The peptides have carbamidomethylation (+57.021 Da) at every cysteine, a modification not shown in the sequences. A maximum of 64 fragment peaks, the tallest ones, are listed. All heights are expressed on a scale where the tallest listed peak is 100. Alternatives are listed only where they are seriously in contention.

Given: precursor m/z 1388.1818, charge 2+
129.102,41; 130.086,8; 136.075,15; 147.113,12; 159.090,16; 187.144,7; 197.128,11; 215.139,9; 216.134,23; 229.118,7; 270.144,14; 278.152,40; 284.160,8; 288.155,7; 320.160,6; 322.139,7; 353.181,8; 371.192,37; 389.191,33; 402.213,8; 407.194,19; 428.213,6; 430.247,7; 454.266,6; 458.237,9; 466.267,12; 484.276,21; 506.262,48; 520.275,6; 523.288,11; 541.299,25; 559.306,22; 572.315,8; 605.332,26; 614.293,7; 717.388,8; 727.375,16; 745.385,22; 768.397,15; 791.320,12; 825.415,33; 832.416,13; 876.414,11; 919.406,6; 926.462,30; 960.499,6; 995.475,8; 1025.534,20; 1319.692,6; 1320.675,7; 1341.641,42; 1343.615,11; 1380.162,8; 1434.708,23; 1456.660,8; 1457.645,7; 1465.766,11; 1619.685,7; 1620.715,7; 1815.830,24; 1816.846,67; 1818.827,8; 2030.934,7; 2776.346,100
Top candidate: SSITLGWSKPVYDGGSDVTGYVVEMK (0.99)
Calculated mass: 2774.3473 Da
Precursor mass error: +0.6 ppm
Share of listed intensity explained: 65%
Cleavages seen: 16 of 25
Source protein: Titin (Ttn, A2ASS6)
Precursor neutral mass: 2774.349 Da
Matched peaks:
- y4+, 506.262
- y13+, 1341.641
- y1-H2O+, 129.102
- y2+, 278.152
- b4-H2O+, 371.192
- y7+, 825.415
- y8+, 926.462
- y5+, 605.332
- b6-H2O+, 541.299
- y17+, 1815.830
- b13+, 1434.708
- internal SK, 216.134
- b6+, 559.306
- b7+, 745.385
- b5-H2O+, 484.276
- y9+, 1025.534
- y3+, 407.194
- b7-H2O+, 727.375
- imm(W), 159.090
- y6+, 768.397
- imm(Y), 136.075
- b3-H2O+, 270.144
- b8+, 832.416
- y1+, 147.113
- internal PV, 197.128
- internal TLGW, 458.237
- internal IT, 215.139
- y14+, 1456.660
- b20-H2O++, 995.475
- internal WSK, 402.213
- a7+, 717.388
- y1-NH3+, 130.086
- internal VE, 229.118
- b3+, 288.155
- internal IT-CO, 187.144
- internal TGY, 322.139
- internal GYV, 320.160
- b12+, 1319.692

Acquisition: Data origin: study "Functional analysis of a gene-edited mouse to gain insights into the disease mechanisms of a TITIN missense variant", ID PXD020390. The biological material was derived from Mus musculus. Recorded for this sample: material: heart. The protease here was trypsin. What were the spectra measured on? Q Exactive.